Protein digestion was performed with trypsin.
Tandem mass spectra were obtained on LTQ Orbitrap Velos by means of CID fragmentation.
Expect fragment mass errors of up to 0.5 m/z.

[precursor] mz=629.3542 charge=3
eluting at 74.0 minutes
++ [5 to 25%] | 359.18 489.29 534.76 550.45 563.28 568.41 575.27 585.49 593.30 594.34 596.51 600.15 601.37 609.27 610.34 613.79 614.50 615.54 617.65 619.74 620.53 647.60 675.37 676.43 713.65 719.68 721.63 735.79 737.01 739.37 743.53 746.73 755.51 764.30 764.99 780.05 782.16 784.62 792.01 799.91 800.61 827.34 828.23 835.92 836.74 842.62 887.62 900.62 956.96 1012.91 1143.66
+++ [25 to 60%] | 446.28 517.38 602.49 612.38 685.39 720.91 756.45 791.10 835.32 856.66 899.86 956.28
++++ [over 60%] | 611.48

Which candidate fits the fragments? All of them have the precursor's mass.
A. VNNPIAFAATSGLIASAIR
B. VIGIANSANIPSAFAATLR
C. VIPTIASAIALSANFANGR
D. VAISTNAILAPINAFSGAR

Answer A: VNNPIAFAATSGLIASAIR.

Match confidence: 99%
Fragment ions:
| m/z | ion |
|---|---|
| 359.18 | y3 |
| 446.28 | y4 |
| 517.38 | y5 |
| 743.53 | y7 |
| 800.61 | y8 |
| 887.62 | y9 |
| 675.37 | y14²⁺ |
| 780.05 | y16²⁺ |
| 756.45 | b7 |
| 1143.66 | b12 |
| 685.39 | b14²⁺ |
| 720.91 | b15²⁺ |
| 799.91 | b17²⁺ |
| 856.66 | b18²⁺ |
| 739.37 | b7-NH3 |
| 755.51 | b16-H2O²⁺ |
| 791.10 | b17-H2O²⁺ |